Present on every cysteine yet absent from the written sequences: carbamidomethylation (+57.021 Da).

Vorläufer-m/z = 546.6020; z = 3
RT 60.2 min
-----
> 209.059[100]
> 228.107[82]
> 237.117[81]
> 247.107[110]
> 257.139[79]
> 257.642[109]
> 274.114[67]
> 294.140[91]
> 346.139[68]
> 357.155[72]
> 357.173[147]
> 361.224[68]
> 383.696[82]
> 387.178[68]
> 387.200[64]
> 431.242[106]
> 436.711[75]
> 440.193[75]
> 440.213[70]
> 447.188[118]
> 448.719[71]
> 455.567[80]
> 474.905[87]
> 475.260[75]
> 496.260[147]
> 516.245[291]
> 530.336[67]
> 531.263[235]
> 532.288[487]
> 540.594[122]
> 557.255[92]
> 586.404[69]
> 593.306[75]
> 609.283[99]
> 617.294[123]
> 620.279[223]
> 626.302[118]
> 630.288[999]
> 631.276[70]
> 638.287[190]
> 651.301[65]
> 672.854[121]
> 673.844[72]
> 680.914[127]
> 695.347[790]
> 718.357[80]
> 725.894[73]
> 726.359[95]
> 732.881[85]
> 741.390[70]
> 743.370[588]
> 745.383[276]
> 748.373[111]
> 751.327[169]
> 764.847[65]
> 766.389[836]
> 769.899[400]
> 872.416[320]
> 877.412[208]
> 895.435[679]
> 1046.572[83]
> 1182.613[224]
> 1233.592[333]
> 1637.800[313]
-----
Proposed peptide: QYIENLE[-18.0106]AYTFHK
Reliability: 0.40
Also possible: QYIE[-18.0106]NLEAYTFHK (0.30); anything else (0.30)
Localization is not certain.
Precursor neutral mass: 1636.784 Da
Fragment matches under the best match: y3 +FHK 431.242, y4 +T 532.288, y5 +Y 695.347, y6 +A 766.389, y6++ 383.696, y7 +E[-18.0106] 877.412, y10 +ENL 1233.592, y10++ 617.294, y11++ +I 673.844, b7 872.416, y4-H2O++ 257.642, y6-H2O 748.373, b2-H2O 274.114, b3-H2O 387.200, b4-H2O 516.245, b5-H2O 630.288, b5-NH3 631.276, b6-H2O 743.370, precursor-H2O+++ 540.594, precursor 1637.800, int(E[-18.0106]AY) 346.139, int(E[-18.0106]AYT) 447.188

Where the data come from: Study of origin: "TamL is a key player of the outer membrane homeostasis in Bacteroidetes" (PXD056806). Organism of origin: Flavobacterium johnsoniae. Experimental condition: medium: CYE medium. Proteins were cut into peptides with trypsin. Spectrometer: timsTOF Pro.